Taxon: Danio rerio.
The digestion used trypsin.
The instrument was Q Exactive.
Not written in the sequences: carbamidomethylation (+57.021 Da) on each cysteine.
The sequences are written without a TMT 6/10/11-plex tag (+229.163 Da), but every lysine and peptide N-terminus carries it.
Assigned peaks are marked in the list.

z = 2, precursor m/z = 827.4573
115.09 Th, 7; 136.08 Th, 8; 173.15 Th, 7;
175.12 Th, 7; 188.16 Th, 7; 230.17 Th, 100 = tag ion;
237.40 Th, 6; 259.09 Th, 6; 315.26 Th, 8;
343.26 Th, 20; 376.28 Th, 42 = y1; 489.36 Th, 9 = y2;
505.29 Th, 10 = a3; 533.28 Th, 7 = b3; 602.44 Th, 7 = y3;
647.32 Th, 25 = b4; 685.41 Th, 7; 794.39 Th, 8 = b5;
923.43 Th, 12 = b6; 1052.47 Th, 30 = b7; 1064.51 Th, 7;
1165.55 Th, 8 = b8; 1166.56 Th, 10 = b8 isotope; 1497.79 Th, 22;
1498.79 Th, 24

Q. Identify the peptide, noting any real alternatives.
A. SSENFEELLK
Posterior probability: 99%

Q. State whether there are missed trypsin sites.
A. None present.

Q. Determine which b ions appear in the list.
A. b3, b4, b5, b6, b7 and b8.

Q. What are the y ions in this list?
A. y1, y2 and y3.

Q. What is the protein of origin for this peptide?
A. Crabp2b protein (crabp2b, A4VCG2), residues 20 to 29 (other genes whose proteins hold it: 2).